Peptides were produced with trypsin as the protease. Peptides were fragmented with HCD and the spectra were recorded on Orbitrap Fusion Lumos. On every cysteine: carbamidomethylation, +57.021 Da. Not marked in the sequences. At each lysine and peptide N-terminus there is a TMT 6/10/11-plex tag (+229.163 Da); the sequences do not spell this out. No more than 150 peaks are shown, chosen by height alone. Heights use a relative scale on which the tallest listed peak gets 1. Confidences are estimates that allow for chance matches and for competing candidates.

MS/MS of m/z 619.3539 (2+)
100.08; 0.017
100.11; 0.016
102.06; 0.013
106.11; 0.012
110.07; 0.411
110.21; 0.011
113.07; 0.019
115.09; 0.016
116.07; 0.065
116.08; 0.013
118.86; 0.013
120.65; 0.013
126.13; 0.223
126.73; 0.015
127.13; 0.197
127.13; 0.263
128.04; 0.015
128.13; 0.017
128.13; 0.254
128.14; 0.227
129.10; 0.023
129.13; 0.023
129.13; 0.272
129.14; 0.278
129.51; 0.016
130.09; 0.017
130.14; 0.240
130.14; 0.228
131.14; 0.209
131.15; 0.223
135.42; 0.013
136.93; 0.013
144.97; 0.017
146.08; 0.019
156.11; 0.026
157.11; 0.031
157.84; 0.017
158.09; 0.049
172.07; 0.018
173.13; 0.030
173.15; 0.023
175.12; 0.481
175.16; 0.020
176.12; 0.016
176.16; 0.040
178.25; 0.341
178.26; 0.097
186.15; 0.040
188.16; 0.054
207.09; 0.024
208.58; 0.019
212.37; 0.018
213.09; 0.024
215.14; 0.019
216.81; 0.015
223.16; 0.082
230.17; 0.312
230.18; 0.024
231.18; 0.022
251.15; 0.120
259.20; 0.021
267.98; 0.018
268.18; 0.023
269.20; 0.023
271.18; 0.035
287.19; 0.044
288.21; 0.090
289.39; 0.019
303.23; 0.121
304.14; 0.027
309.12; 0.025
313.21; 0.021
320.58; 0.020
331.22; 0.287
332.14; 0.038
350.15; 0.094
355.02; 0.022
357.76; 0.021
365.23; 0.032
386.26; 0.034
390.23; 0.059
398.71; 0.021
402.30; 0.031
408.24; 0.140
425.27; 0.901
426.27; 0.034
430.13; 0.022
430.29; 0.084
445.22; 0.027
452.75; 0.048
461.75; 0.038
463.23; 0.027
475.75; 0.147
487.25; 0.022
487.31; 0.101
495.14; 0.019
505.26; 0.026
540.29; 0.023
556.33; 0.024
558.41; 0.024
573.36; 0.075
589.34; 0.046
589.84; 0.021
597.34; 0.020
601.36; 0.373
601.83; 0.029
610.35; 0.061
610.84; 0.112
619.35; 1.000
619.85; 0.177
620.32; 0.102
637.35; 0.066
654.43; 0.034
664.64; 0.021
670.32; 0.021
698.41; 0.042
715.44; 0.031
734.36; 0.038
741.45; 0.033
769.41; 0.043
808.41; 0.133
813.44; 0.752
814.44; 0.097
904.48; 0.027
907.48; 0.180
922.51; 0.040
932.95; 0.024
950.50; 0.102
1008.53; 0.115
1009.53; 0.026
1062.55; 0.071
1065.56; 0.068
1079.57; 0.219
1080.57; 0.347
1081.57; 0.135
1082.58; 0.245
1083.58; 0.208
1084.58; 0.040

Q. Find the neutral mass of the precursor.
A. 1236.693 Da [(m/z − 1.00728) × 2].

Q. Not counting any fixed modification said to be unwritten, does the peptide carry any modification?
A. No, none.

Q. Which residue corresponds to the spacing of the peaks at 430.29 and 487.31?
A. For a gap of 57.02, the match is glycine (G), with residue mass 57.02.

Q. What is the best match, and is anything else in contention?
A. {"TVGNPDHLR": "high, 99%"}

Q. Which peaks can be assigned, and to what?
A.
immonium H	110.07
reporter ion	126.13
reporter ion	127.13
reporter ion	127.13
reporter ion	128.13
reporter ion	128.13
reporter ion	128.14
reporter ion	129.13
reporter ion	129.13
reporter ion	129.14
reporter ion	130.14
reporter ion	130.14
reporter ion	131.14
reporter ion	131.15
y1-H2O	157.11
y1-NH3	158.09
internal GN	172.07
y1	175.12
y1+i	176.12
internal PD	213.09
internal HL-CO	223.16
tag ion	230.17
tag ion+i	231.18
internal HL	251.15
y2-NH3	271.18
y2	288.21
a1	303.23
b1	331.22
internal PDH	350.15
a2	402.30
y3-NH3	408.24
y3	425.27
y3+i	426.27
b2	430.29
internal PDHL	463.23
b7^2	475.75
b3	487.31
y4	540.29
a4	573.36
b4	601.36
prec-H2O^2	610.35
prec-NH3^2	610.84
prec^2	619.35
prec^2+i	619.85
y5	637.35
b5	698.41
y6-NH3	734.36
y7	808.41
b6	813.44
b6+i	814.44
y8	907.48
a7	922.51
b7	950.50

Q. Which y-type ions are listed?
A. y1, y2, y3, y4, y5, y7 and y8.

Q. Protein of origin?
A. Peptidase M28 (Dhaf_4201, B8FTW6), residues 135 to 143.

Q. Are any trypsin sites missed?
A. None present.